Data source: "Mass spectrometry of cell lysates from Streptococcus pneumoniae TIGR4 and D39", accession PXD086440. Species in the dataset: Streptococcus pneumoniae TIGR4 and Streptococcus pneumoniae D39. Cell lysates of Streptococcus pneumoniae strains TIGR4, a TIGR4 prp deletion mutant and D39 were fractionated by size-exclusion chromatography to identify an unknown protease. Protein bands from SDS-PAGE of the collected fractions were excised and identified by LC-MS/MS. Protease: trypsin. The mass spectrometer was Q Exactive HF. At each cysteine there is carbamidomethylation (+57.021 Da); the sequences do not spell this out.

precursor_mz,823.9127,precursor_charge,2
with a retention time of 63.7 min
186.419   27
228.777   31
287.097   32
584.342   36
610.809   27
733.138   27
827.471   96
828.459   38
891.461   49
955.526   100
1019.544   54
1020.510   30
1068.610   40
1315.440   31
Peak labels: 891.461: y8, 1019.544: y9, 827.471: y8-CH4SO, 955.526: y9-CH4SO, 1068.610: y10-CH4SO
Candidates, best first:
1) VNGDELQSGVNM(ox)LVR, probability 60%
Observed mass: 1645.811 Da